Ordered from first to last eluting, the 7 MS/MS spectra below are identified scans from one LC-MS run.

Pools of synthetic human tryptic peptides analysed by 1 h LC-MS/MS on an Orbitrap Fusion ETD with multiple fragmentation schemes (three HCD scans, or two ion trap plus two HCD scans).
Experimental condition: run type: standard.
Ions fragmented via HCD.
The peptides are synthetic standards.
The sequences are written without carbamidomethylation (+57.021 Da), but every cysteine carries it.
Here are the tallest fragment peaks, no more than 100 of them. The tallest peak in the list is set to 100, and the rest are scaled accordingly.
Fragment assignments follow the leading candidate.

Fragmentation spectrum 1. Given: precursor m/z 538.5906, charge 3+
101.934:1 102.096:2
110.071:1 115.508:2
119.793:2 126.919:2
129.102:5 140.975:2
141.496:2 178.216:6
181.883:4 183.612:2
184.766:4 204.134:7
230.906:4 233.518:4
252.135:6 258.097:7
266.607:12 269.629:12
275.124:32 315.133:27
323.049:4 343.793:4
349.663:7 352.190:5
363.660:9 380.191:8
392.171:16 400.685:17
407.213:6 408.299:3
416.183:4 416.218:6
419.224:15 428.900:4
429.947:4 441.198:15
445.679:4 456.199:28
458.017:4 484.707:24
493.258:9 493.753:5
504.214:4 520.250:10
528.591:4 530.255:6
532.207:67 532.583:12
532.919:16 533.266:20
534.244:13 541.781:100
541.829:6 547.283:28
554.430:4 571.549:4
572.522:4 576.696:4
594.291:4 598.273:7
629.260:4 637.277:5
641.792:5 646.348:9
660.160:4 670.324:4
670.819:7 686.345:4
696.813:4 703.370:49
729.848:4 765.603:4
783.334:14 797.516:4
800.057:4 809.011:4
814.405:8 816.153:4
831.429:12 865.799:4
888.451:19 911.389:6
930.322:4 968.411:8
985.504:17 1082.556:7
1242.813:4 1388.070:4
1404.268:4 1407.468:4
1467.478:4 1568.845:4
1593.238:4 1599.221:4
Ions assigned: y2 at 204.134, y4 at 419.224, y5 at 547.283, y6 at 646.348, y7 at 703.370, y7^2 at 352.190, y8 at 831.429, y8^2 at 416.218, y9 at 888.451, y10 at 985.504, y10^2 at 493.258, y11 at 1082.556, y11^2 at 541.781, y13^2 at 670.324, b2 at 275.124, b4 at 532.207, b4^2 at 266.607, b5 at 629.260, b5^2 at 315.133, b6^2 at 363.660, b7 at 783.334, b7^2 at 392.171, b8 at 911.389, b8^2 at 456.199, b9 at 968.411, b9^2 at 484.707, b10^2 at 534.244, b11^2 at 598.273, b12^2 at 641.792, y1-18 at 129.102, y5-17 at 530.255, y7-17 at 686.345, y8-17 at 814.405, y8-18^2 at 407.213, y11-17^2 at 533.266, y14-18^2 at 729.848, b13-18^2 at 696.813, a4 at 504.214, parent-18^3 at 532.583, parent-17^3 at 532.919, int(PPG) at 252.135, int(PPGQ) at 380.191, int(PCPPGQ) at 637.277, imm H at 110.071
Suggested sequence: HHPCPPGQGVQSQGK
Confidence: very high, 99%
Theoretical neutral mass: 1612.7529 Da
Explained intensity: 74%

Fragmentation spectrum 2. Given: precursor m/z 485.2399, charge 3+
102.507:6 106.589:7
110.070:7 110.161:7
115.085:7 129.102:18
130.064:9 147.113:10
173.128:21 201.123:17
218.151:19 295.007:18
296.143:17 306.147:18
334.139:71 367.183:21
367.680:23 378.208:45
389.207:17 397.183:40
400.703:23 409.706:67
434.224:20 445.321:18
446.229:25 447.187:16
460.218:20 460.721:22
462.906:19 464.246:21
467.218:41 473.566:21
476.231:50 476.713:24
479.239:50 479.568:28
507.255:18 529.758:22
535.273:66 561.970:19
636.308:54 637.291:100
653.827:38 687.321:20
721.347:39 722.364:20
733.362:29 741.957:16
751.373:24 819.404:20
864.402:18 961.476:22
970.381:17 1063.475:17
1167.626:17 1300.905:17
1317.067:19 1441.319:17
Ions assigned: y1 at 147.113, y2 at 218.151, y4 at 434.224, y5 at 535.273, y6 at 721.347, y7^2 at 409.706, b6 at 636.308, b7 at 733.362, b7^2 at 367.183, b8^2 at 460.218, y1-18 at 129.102, y2-17 at 201.123, y7-18^2 at 400.703, parent-18^3 at 479.239, parent-17^3 at 479.568, imm H at 110.070, b8^2 13C at 460.721
Suggested sequence: LAHGQEPWTTDAK
Confidence: very high, 99%
Theoretical neutral mass: 1452.6997 Da
Explained intensity: 34%

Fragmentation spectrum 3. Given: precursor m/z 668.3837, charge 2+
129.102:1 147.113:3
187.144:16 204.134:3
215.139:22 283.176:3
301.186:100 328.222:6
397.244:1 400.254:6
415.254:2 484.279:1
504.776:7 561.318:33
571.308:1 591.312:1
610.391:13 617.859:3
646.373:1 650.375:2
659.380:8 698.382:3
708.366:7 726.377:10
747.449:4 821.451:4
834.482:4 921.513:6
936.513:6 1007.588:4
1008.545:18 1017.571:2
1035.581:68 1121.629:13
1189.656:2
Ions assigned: y1 at 147.113, y2 at 204.134, y3 at 301.186, y4 at 400.254, y6 at 610.391, y7 at 747.449, y8 at 834.482, y9 at 921.513, y10 at 1008.545, y10^2 at 504.776, y11 at 1121.629, y11^2 at 561.318, y12^2 at 617.859, b2 at 215.139, b3 at 328.222, b4 at 415.254, b7 at 726.377, b9 at 936.513, b10 at 1035.581, b12 at 1189.656, y1-18 at 129.102, y3-18 at 283.176, b4-18 at 397.244, b5-18 at 484.279, b6-18 at 571.308, b7-18 at 708.366, b10-18 at 1017.571, a2 at 187.144, a7 at 698.382, a10 at 1007.588, parent-18^2 at 659.380
Suggested sequence: TLLSSSHPLVPGK
Confidence: very high, 99%
Theoretical neutral mass: 1334.7558 Da
Explained intensity: 98%

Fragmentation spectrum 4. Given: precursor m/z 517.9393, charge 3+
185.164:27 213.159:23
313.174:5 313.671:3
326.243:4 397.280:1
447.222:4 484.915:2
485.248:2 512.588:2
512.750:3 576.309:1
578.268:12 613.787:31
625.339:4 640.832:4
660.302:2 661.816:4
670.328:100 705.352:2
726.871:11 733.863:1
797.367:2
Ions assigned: y6 at 660.302, y7 at 797.367, y9^2 at 512.750, y10^2 at 578.268, y11^2 at 613.787, y12^2 at 670.328, y12^3 at 447.222, y13^2 at 726.871, y13^3 at 484.915, b2 at 213.159, b3 at 326.243, b4 at 397.280, y12-17^2 at 661.816, b6-17 at 625.339, a2 at 185.164, y13^3 13C at 485.248
Suggested sequence: VLLAMNLHNNEAGR
Confidence: very high, 99%
Theoretical neutral mass: 1550.7987 Da
Explained intensity: 93%

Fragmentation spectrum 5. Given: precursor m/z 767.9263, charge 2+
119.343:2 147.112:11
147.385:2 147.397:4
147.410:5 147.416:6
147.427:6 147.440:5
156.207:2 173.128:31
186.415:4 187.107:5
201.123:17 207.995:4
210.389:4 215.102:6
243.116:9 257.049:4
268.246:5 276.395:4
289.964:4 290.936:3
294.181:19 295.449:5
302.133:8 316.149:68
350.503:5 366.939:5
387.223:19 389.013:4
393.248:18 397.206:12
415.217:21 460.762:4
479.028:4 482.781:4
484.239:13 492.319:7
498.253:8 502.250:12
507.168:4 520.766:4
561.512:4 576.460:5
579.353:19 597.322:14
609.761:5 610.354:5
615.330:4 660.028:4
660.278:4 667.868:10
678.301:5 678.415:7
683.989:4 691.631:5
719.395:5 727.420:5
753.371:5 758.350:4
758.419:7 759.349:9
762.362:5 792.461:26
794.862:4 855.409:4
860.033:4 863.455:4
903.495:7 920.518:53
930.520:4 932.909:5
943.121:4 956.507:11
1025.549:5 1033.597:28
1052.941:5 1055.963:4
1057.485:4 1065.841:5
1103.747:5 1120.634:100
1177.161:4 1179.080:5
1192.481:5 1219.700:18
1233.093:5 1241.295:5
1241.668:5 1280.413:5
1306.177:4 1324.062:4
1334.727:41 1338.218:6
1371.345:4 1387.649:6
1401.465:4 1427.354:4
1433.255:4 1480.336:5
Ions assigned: y1 at 147.112, y2 at 294.181, y3 at 393.248, y4 at 492.319, y5 at 579.353, y6 at 678.415, y7 at 792.461, y8 at 920.518, y8^2 at 460.762, y9 at 1033.597, y10 at 1120.634, y11 at 1219.700, y11^2 at 610.354, y12 at 1334.727, y12^2 at 667.868, b2 at 201.123, b3 at 316.149, b4 at 415.217, b5 at 502.250, b6 at 615.330, b9 at 956.507, b12 at 1241.668, y8-17 at 903.495, b4-18 at 397.206, b5-18 at 484.239, b6-18 at 597.322, a2 at 173.128, a4 at 387.223, int(VS) at 187.107, int(DV) at 215.102, int(DVS) at 302.133
Suggested sequence: SIDVSIQNVSVVFK
Confidence: very high, 99%
Theoretical neutral mass: 1533.8403 Da
Explained intensity: 66%

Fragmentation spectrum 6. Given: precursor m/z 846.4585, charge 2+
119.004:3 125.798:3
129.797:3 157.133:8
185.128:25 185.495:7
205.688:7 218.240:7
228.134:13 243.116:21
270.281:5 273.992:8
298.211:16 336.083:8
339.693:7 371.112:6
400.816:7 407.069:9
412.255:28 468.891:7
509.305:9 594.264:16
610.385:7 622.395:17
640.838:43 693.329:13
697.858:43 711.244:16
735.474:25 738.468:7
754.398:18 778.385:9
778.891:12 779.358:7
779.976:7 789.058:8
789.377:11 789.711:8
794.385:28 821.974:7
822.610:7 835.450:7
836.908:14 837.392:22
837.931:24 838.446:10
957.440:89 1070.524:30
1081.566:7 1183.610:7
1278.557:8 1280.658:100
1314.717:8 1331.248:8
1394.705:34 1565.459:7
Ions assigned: y5 at 594.264, y6 at 693.329, y7 at 794.385, y8 at 957.440, y9 at 1070.524, y10 at 1183.610, y11 at 1280.658, y11^2 at 640.838, y12 at 1394.705, y12^2 at 697.858, y13^2 at 754.398, b2 at 185.128, b3 at 298.211, b4 at 412.255, b5 at 509.305, b6 at 622.395, b7 at 735.474, a2 at 157.133, int(IN) at 228.134
Suggested sequence: AIINPLLYTVNMSSR
Confidence: very high, 99%
Theoretical neutral mass: 1690.9076 Da
Explained intensity: 63%

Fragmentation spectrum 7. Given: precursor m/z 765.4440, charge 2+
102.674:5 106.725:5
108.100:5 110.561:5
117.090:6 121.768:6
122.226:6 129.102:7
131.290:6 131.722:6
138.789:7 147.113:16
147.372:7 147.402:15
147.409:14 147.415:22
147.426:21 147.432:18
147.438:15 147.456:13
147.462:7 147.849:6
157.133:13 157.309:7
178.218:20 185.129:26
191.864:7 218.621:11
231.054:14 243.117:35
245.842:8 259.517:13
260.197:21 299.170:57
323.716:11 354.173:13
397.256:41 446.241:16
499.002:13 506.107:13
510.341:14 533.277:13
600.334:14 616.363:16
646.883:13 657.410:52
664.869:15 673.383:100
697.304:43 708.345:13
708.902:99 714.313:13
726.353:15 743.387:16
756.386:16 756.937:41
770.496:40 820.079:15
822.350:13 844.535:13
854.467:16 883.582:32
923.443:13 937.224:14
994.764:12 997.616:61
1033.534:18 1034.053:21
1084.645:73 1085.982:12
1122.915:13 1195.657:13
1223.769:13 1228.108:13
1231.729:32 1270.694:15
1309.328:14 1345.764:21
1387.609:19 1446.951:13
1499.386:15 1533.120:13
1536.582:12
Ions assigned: y1 at 147.113, y2 at 260.197, y3 at 397.256, y4 at 510.341, y5 at 657.410, y6 at 770.496, y7 at 883.582, y8 at 997.616, y9 at 1084.645, y10 at 1231.729, y10^2 at 616.363, y11 at 1345.764, y11^2 at 673.383, y12^2 at 708.902, b2 at 185.129, b3 at 299.170, b4 at 446.241, b5 at 533.277, b11 at 1270.694, y1-18 at 129.102, y11-17^2 at 664.869, a2 at 157.133, parent-17^2 at 756.937
Suggested sequence: IANFSNLIFLHLK
Confidence: very high, 99%
Theoretical neutral mass: 1528.8766 Da
Explained intensity: 51%